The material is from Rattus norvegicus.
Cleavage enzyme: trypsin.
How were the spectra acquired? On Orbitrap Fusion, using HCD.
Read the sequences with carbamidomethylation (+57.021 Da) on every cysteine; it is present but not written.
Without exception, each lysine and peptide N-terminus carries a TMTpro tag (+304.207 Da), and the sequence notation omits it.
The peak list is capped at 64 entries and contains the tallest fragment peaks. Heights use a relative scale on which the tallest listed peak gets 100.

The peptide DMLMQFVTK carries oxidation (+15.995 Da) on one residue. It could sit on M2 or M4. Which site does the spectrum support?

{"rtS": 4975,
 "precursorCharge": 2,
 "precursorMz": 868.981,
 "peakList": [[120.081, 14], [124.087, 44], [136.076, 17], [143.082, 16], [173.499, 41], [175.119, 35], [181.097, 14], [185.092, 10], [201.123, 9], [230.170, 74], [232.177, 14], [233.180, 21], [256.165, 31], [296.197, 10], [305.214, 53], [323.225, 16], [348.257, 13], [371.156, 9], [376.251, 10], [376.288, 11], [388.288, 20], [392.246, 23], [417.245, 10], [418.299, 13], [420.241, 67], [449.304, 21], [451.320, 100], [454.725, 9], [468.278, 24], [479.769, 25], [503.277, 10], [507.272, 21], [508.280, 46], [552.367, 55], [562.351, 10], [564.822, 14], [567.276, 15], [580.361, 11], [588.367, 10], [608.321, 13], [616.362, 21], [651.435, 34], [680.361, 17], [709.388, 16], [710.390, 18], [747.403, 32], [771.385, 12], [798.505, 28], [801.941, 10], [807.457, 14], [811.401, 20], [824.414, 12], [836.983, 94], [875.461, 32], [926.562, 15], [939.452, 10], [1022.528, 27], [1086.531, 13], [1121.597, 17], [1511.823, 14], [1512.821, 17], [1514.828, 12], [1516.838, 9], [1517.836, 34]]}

Fits M2, not M4: b(2) at 567.276 and b(3) at 680.361. Answer: M2 (DM(+15.99)LMQFVTK).

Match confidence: 0.99
Interpreted peaks: 451.320 (y(1)), 552.367 (y(2)), 651.435 (y(3)), 798.505 (y(4)), 926.562 (y(5)), 420.241 (b(1)), 567.276 (b(2)), 680.361 (b(3)), 811.401 (b(4)), 939.452 (b(5)), 1086.531 (b(6)), 503.277 (b(2)-CH4SO), 616.362 (b(3)-CH4SO), 747.403 (b(4)-CH4SO), 875.461 (b(5)-CH4SO), 1022.528 (b(6)-CH4SO), 1121.597 (b(7)-CH4SO), 392.246 (a(1)), 836.983 (p-CH4SO++), 120.081 (immonium F), 305.214 (cleaved tag)